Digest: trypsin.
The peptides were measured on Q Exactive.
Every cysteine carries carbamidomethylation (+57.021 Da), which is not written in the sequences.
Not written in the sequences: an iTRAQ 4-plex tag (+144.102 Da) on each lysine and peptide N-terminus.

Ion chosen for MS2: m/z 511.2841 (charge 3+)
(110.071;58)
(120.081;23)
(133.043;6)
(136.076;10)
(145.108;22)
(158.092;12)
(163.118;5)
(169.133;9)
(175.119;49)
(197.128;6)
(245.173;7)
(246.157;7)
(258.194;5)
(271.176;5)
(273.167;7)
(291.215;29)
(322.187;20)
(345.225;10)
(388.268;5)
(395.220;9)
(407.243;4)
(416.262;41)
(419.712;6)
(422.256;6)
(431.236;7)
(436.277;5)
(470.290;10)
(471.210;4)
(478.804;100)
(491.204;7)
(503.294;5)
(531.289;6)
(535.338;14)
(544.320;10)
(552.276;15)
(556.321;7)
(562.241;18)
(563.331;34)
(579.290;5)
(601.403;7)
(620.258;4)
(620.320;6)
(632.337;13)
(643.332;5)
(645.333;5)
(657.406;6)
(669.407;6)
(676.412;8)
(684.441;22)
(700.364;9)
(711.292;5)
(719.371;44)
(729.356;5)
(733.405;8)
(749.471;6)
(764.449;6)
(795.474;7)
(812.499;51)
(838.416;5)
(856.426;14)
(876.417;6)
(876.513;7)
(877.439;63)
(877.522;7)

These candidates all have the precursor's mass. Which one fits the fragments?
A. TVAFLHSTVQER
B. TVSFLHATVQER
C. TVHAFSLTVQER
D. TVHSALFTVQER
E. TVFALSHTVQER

A fits best.

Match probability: 0.99
Interpreted peaks: 175.119 = y1, 531.289 = y4, 632.337 = y5, 719.371 = y6, 856.426 = y7, 246.157 = b1, 345.225 = b2, 416.262 = b3, 563.331 = b4, 676.412 = b5, 407.243 = b6^2, 158.092 = y1-NH3, 838.416 = y7-H2O, 419.712 = y7-H2O^2, 388.268 = a3, 535.338 = a4, 110.071 = H immonium, 120.081 = F immonium, 145.108 = whole tag